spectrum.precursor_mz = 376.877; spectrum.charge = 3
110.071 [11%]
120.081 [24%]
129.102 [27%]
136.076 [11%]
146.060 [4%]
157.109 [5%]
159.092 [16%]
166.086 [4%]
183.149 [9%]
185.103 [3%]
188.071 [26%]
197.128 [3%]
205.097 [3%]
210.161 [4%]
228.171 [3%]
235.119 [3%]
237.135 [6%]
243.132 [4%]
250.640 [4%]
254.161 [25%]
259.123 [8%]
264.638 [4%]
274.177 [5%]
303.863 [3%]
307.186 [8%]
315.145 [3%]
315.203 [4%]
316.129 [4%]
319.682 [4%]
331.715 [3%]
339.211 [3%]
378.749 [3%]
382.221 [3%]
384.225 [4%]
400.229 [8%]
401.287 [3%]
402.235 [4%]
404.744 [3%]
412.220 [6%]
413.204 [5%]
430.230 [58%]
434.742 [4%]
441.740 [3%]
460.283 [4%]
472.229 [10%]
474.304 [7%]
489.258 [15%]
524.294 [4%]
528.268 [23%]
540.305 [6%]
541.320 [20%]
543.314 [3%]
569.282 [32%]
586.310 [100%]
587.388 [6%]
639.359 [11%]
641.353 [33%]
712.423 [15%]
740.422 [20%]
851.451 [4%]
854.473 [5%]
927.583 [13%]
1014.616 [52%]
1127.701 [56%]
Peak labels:
205.097,y1
489.258,y3
586.310,y4
228.171,b2
315.203,b3
430.230,b4
543.314,b5
315.145,y2-H2O
316.129,y2-NH3
472.229,y3-NH3
569.282,y4-NH3
210.161,b2-H2O
412.220,b4-H2O
413.204,b4-NH3
402.235,a4
382.221,PRQ internal
159.092,immonium W
Likeliest peptide: KVSDLPRQW, firm, 99%
Elemental formula: C51H81N15O14; Cleavages seen: 6 of 8; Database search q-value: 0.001; Source protein: CD177 antigen (CD177, Q8N6Q3); Neutral mass: 1127.609 Da

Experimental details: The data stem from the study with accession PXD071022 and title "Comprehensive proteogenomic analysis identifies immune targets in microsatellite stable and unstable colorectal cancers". Organism: Homo sapiens. Experimental condition: material: primary tumor tissue (colon); clinical group: colorectal adenocarcinoma; extract: HLA class I peptides (W6/32 immunoprecipitation). No digest: the peptides were measured without adding a protease. Spectra were acquired on Orbitrap Ascend.